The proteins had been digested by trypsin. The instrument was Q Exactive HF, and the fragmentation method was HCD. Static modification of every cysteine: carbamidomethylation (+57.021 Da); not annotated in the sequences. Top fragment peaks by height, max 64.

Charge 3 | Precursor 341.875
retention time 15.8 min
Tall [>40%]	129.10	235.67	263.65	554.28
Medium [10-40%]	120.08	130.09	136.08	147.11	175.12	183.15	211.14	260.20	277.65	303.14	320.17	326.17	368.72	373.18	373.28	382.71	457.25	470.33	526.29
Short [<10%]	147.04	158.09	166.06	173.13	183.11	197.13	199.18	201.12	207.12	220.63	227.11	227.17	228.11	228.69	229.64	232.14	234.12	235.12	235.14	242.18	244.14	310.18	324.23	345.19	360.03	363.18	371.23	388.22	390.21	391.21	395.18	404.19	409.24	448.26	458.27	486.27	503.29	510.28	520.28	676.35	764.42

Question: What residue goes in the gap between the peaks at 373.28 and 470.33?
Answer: That is a gap of 97.05, so it matches proline (P) (residue mass 97.05).

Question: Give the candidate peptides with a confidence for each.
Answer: LPDIDPLLK (very likely)

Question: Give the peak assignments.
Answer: y1+ = 147.11 | y2+ = 260.20 | y3+ = 373.28 | y4+ = 470.33 | y4++ = 235.67 | b2+ = 211.14 | b3+ = 326.17 | b5+ = 554.28 | b7+ = 764.42 | y1-H2O+ = 129.10 | y1-NH3+ = 130.09 | y2-H2O+ = 242.18 | a2+ = 183.15 | a5+ = 526.29 | internal PLL = 324.23

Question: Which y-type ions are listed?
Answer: y1, y2, y3 and y4.